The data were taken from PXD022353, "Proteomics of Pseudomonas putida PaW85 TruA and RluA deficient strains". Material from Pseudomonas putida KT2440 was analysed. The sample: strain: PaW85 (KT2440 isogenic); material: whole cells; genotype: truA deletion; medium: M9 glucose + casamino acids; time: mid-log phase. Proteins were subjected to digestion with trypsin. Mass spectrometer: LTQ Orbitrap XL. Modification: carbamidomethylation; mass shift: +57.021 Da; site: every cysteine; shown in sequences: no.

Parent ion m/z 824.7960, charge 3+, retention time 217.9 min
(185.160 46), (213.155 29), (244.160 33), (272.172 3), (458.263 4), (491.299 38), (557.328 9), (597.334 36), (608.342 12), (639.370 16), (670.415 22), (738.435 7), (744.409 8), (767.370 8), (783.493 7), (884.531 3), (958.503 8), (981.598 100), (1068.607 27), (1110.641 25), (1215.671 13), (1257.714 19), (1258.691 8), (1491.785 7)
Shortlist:
1. VLSGGKLIEGNFFEPTILVDVPK - 90%
Molecular formula: C116H186N26O33 | Mass error: -0.6 ppm | Share of listed intensity explained: 62% | From protein: Glutarate-semialdehyde dehydrogenase (davD, Q88RC0) | Protein positions: 354-376
Peaks accounted for:
y(4) 458.263
y(9)++ 491.299
y(5) 557.328
b(12)++ 608.342
internal PTILVD 639.370
y(6) 670.415
y(7) 783.493
y(8) 884.531
y(9) 981.598
b(11) 1068.607
y(10) 1110.641
b(12) 1215.671
y(11) 1257.714
b(14) 1491.785